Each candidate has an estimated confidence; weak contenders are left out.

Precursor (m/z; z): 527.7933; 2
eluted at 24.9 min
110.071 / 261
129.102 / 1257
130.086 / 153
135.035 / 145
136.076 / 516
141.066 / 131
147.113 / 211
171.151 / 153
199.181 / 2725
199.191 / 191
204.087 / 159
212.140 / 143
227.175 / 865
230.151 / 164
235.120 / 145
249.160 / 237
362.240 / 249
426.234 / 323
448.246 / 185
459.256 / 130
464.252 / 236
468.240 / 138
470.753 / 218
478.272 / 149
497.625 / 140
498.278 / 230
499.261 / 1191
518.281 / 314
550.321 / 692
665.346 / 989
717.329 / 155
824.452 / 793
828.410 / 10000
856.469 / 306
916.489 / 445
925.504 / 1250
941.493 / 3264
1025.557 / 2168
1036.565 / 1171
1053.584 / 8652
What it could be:
1. ILYDTSSKK - almost certain, 99%
Elemental formula: C47H79N11O16; Calculated mass: 1053.5706 Da; Backbone bonds with an ion: 6 of 8; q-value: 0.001; Stretches of unproven order: T5-S6, S7-K8
Annotation: 147.113 y(1); 362.240 y(3); 550.321 y(5); 665.346 y(6); 828.410 y(7); 941.493 y(8); 227.175 b(2); 129.102 y(1)-H2O; 130.086 y(1)-NH3; 199.181 a(2); 136.076 immonium Y

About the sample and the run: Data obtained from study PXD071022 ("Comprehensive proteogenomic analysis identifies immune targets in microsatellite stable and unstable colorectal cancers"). Sample origin: Homo sapiens. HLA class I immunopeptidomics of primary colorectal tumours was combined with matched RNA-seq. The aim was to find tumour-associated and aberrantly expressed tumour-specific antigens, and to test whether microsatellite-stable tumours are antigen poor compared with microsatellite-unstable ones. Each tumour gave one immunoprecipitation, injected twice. Conditions of this sample: material: primary tumor tissue (colon); clinical group: colorectal adenocarcinoma; extract: HLA class I peptides (W6/32 immunoprecipitation). Measurement was carried out with no protease digestion. Data were collected on Orbitrap Ascend.